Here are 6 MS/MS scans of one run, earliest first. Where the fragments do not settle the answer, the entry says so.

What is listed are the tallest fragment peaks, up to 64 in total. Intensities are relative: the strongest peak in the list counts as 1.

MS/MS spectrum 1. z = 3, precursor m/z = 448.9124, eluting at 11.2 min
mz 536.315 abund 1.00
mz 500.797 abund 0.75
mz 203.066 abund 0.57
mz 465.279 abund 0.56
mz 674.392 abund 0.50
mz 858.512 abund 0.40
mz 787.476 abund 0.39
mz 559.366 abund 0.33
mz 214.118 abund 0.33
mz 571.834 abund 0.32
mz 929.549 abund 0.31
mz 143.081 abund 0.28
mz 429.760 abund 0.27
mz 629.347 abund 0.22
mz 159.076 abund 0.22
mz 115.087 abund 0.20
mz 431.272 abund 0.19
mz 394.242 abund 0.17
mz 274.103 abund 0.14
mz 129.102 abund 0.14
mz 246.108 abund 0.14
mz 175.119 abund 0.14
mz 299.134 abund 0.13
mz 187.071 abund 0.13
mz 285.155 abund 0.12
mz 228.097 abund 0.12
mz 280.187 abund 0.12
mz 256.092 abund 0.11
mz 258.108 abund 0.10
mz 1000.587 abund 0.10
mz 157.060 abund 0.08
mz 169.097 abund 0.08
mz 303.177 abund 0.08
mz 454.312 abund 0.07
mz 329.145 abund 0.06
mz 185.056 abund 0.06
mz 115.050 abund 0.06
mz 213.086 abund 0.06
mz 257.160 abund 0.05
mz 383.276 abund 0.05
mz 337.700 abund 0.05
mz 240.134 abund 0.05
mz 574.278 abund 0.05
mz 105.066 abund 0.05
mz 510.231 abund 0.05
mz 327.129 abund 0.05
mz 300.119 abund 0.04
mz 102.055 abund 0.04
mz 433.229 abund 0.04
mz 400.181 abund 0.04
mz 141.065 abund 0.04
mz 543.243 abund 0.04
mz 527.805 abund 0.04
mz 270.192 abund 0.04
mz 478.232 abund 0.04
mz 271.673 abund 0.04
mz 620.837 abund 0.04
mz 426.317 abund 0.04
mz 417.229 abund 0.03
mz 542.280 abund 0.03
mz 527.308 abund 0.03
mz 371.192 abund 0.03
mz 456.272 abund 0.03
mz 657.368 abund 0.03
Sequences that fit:
1. SN[Deamidated]AAAAALDKKQR (99%)
Calculated mass: 1343.7157 Da
Marked peaks:
mz,ion
175.119,y1
303.177,y2
431.272,y3
559.366,y4
280.187,y4++
674.392,y5
337.700,y5++
787.476,y6
394.242,y6++
858.512,y7
429.760,y7++
929.549,y8
465.279,y8++
1000.587,y9
500.797,y9++
536.315,y10++
571.834,y11++
629.347,y12++
203.066,b2
274.103,b3
271.673,y4-NH3++
657.368,y5-NH3
456.272,y8-H2O++
527.308,y10-H2O++
527.805,y10-NH3++
620.837,y12-NH3++
185.056,b2-H2O
256.092,b3-H2O
327.129,b4-H2O
246.108,a3
115.087,int. AA-CO
143.081,int. AA
159.076,int. N[Deamidated]A-CO
187.071,int. N[Deamidated]A
214.118,int. AAA
257.160,int. KQ
258.108,int. N[Deamidated]AA
285.155,int. AAAA
329.145,int. N[Deamidated]AAA
371.192,int. AALD

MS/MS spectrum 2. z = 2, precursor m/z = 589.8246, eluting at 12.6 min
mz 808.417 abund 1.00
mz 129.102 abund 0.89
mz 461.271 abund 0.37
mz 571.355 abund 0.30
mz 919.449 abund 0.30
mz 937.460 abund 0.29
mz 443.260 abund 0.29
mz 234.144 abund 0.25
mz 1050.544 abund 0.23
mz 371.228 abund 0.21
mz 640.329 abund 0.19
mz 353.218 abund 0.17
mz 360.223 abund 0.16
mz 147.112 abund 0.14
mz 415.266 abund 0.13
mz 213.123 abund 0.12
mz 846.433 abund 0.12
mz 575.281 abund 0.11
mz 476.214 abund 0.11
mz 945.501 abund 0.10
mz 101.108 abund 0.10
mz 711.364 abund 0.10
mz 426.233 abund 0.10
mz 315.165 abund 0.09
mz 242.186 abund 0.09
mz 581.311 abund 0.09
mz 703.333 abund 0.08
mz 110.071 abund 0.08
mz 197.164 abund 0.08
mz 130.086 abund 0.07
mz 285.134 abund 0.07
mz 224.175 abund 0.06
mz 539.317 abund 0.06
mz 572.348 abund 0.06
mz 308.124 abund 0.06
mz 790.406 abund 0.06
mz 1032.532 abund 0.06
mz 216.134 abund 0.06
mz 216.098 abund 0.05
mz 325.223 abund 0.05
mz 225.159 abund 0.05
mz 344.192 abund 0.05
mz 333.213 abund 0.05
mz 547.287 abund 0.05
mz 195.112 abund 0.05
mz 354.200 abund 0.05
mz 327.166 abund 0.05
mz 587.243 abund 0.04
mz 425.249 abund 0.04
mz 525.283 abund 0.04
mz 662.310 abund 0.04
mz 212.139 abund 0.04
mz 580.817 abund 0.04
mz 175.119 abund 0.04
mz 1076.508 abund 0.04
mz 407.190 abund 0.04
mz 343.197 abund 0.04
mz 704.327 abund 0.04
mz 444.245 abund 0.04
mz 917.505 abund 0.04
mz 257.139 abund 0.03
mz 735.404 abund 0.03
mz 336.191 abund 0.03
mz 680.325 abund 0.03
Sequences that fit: unassigned

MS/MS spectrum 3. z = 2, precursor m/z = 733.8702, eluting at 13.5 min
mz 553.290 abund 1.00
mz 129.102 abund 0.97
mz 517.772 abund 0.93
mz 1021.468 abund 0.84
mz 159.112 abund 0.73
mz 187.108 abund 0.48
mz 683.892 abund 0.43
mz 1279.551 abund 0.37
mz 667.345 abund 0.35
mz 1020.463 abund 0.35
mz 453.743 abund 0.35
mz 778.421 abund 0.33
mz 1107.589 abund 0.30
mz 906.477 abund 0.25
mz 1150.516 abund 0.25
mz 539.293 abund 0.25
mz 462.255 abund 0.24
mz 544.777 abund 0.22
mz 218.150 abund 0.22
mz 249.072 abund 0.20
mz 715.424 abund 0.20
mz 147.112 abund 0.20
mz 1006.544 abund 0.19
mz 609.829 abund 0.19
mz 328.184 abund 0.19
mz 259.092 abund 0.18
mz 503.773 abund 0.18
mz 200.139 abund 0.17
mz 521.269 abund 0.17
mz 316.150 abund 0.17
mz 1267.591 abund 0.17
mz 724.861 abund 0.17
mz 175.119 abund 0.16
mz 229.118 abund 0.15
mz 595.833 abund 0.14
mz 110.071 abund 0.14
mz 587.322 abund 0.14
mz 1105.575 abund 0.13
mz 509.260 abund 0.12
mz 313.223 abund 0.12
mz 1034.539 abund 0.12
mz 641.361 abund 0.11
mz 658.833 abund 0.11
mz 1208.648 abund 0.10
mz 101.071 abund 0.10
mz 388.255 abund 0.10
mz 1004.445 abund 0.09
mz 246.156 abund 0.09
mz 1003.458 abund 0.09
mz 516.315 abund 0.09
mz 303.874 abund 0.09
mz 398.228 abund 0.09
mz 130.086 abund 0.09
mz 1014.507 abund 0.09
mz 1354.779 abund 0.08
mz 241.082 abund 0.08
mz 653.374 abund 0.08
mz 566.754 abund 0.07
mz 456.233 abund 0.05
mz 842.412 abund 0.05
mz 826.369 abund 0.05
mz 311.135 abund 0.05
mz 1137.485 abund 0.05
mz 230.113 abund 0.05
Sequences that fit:
1. GSNTTSH[Oxidation]LHQAVAK (70%)
Marked peaks:
mz,ion
147.112,y1
218.150,y2
388.255,y4
516.315,y5
653.374,y6
1006.544,y9
503.773,y9++
1107.589,y10
1208.648,y11
1150.516,b11
129.102,y1-H2O
130.086,y1-NH3
200.139,y2-H2O
566.754,b11-H2O++
724.861,p-H2O++
101.071,Q immonium
110.071,H immonium

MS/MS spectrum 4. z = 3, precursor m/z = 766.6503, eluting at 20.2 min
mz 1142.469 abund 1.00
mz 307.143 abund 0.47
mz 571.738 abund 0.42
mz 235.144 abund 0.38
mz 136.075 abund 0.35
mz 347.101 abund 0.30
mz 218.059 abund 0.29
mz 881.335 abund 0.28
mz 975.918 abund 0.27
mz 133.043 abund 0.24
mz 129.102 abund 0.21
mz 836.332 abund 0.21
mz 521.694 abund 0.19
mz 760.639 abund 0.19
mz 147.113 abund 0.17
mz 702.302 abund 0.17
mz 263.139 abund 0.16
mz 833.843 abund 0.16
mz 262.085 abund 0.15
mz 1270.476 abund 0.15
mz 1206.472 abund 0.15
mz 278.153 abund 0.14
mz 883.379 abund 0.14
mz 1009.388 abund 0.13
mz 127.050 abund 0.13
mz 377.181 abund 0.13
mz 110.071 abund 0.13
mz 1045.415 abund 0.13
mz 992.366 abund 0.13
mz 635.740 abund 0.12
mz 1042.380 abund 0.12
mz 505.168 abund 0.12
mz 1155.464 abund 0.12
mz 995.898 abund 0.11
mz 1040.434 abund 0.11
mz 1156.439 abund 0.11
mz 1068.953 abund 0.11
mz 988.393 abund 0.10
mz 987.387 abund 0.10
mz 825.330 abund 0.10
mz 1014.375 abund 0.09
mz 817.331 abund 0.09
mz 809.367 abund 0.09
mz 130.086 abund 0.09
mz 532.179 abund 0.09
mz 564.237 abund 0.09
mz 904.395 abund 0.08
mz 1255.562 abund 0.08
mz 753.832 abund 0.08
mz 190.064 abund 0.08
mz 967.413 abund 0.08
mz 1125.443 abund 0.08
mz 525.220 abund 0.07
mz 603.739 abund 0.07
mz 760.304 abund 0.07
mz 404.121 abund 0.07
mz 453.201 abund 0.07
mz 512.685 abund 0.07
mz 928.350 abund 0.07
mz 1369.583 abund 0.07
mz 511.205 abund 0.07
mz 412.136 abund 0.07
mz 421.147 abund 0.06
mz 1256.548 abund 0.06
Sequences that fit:
1. C[Carbamidomethyl]GEGQVC[Carbamidomethyl]HNLPGSYRC[Carbamidomethyl]DC[Carbamidomethyl]K isolated at M+1 (99%)
Calculated mass: 2295.9242 Da
Marked peaks:
mz,ion
147.113,y1
307.143,y2
988.393,y7
1045.415,y8
1142.469,y9
571.738,y9++
1255.562,y10
1369.583,y11
753.832,y12++
833.843,y13++
883.379,y14++
975.918,y16++
1040.434,y17++
1068.953,y18++
218.059,b2
347.101,b3
404.121,b4
532.179,b5
1042.380,b9
521.694,b9++
1155.464,b10
995.898,b17++
129.102,y1-H2O
130.086,y1-NH3
1125.443,y9-NH3
825.330,y13-NH3++
967.413,y16-NH3++
512.685,b9-H2O++
987.387,b17-NH3++
133.043,a1
190.064,a2
760.304,p-H2O+++
760.639,p-NH3+++
412.136,int. C[Carbamidomethyl]HN
511.205,int. VC[Carbamidomethyl]HN
525.220,int. QVC[Carbamidomethyl]H
110.071,H immonium
136.075,Y immonium

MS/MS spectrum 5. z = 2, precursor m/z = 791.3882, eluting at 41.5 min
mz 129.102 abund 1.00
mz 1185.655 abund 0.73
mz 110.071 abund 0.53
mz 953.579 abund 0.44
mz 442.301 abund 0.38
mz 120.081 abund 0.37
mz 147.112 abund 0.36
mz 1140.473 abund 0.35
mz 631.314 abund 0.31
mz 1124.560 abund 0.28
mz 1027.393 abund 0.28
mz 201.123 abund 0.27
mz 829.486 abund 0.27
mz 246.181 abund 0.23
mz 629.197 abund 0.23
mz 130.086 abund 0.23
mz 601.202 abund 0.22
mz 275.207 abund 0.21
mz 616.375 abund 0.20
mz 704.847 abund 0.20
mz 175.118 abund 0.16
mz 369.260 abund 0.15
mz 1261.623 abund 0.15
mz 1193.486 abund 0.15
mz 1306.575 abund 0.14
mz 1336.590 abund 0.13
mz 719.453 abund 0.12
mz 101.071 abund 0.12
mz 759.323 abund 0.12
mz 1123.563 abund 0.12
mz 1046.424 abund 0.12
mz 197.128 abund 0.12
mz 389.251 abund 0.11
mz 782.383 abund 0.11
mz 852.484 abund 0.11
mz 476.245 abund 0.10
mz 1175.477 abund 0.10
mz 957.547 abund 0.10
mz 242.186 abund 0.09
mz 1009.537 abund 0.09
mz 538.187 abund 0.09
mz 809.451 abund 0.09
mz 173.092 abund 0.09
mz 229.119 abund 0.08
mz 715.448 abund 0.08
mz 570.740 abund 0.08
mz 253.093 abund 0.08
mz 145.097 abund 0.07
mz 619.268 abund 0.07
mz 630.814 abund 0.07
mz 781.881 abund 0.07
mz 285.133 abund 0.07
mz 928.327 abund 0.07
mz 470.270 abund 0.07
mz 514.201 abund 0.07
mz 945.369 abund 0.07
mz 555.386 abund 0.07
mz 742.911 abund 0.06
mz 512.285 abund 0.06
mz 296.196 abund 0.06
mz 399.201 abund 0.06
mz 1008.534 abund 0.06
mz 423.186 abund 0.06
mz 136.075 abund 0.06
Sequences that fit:
1. TDDC[Carbamidomethyl]HPW[Oxidation]VLPVVK (70%)
2. TDDC[Carbamidomethyl]HP[Oxidation]WVLPVVK (5%)
Marked peaks (best match):
mz,ion
147.112,y1
246.181,y2
442.301,y4
555.386,y5
953.579,y8
629.197,b5
928.327,b7
1027.393,b8
514.201,b8++
1140.473,b9
570.740,b9++
619.268,b10++
1336.590,b11
129.102,y1-H2O
130.086,y1-NH3
601.202,a5
782.383,p-H2O++
296.196,int. PVV
399.201,int. PW[Oxidation]V
512.285,int. PW[Oxidation]VL
110.071,H immonium

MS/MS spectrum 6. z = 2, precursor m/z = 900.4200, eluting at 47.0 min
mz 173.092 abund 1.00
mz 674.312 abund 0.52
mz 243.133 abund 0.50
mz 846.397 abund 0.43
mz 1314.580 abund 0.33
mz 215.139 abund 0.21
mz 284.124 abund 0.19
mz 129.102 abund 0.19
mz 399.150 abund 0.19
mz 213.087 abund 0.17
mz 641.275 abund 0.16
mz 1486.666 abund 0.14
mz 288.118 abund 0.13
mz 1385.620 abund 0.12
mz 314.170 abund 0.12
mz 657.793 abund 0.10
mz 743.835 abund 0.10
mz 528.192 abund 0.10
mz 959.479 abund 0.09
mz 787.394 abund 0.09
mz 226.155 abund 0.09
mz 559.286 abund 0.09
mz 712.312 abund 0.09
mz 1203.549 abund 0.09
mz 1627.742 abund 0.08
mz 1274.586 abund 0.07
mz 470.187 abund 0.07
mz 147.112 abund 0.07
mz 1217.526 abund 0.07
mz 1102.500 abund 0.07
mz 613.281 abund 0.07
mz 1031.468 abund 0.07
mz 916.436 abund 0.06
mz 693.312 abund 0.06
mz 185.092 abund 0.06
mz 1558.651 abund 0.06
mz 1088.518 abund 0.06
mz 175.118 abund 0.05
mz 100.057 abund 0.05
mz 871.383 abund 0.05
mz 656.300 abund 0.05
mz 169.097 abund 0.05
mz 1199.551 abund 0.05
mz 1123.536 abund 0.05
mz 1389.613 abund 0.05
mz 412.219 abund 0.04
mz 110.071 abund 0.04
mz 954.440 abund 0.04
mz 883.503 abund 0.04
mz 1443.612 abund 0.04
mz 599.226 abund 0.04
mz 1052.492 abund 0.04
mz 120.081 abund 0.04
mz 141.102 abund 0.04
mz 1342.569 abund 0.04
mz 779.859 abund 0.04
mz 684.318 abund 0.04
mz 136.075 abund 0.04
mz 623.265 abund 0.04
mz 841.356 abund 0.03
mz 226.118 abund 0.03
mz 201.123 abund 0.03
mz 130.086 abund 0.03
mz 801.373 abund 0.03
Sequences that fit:
1. LEAPDADELPKGEFDPG (98%)
Calculated mass: 1798.8261 Da
Marked peaks:
mz,ion
173.092,y2
288.118,y3
846.397,y8
959.479,y9
1088.518,y10
1203.549,y11
1274.586,y12
1389.613,y13
1486.666,y14
743.835,y14++
243.133,b2
314.170,b3
712.312,b7
841.356,b8
954.440,b9
1627.742,b15
215.139,a2
684.318,a7
141.102,int. AP-CO
169.097,int. AP
185.092,int. PD-CO
213.087,int. PD
226.155,int. PK
284.124,int. APD
399.150,int. PDAD
412.219,int. PKGE
528.192,int. PDADE
559.286,int. PKGEF
641.275,int. PDADEL
674.312,int. PKGEFD
120.081,F immonium

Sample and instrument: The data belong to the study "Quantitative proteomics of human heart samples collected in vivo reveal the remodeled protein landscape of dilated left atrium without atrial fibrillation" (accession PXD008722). The sample was sourced from Homo sapiens. Tissue homogenized, TCA precipitated, reduced/alkylated, Lys-C/trypsin in-solution digest, C18 SepPak desalting, high-pH reversed-phase prefractionation into 12 fractions; nano-LC C18 1 h gradient, Q Exactive HF, positive ESI, data-dependent Top12 HCD. Experimental condition: material: right atrium biopsy; clinical group: mitral valve regurgitation; fraction: 3. Digestion: trypsin. Fragmentation type: HCD.